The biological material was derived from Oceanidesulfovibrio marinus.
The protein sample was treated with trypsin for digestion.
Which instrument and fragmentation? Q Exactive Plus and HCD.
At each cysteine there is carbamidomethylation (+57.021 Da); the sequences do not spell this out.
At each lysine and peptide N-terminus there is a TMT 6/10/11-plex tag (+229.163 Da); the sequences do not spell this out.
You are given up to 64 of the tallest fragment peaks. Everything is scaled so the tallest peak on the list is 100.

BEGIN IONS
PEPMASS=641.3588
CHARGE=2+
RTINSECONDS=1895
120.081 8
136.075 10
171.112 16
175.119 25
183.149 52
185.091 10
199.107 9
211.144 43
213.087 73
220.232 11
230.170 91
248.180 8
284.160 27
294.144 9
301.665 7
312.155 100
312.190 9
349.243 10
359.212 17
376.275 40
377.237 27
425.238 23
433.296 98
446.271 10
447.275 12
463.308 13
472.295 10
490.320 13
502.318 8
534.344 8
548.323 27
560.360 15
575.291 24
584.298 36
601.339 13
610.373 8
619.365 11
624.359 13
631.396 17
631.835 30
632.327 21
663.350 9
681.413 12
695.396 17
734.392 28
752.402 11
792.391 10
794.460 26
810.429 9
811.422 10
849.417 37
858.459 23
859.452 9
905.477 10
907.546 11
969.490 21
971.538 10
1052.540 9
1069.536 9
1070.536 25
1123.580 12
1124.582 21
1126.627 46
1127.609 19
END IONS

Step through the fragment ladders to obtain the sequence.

At charge 2+, a precursor m/z of 641.3588 gives a neutral mass of 1280.703 Da.

y series, C-terminal residue first, counted from water plus a proton (19.018):
y1 376.275: +357.257 = K(+229.16)
y2 433.296: +57.021 = G
y3 548.323: +115.027 = a gap consistent with D
y4 663.350: +115.027 = D
y5 792.391: +129.041 = E
y6 905.477: +113.086 = L/I
Final y -> MH+: 376.23 = F with the terminal +229.16

b series (read from the N-terminus; start 1.007, a proton):
b1 377.237: +376.230 = F with the terminal +229.16
b2 490.320: +113.083 = L/I
b3 619.365: +129.045 = E
b4 734.392: +115.027 = D
b5 849.417: +115.025 = a gap consistent with D
Remaining mass between the last b ion and MH+ - H2O: 414.28 = maybe G + K(+229.16); order not shown

So far the sequence reads FLED(115.025 Da)GK, with masses in place of the unread parts. Read L as L or I.

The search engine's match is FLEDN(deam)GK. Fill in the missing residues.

115.025 Da is N(deam), whose residues add up to 115.027.
The peptide's calculated mass is 1280.702 Da.

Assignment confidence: almost certain
Annotation: 433.296 is y2 | 230.170 is intact tag | 376.275 is y1 | 849.417 is b5 | 734.392 is b4 | 377.237 is b1 | 548.323 is y3 | 490.320 is b2 | 619.365 is b3 | 792.391 is y5 | 349.243 is a1 | 905.477 is y6 | 663.350 is y4 | 120.081 is imm F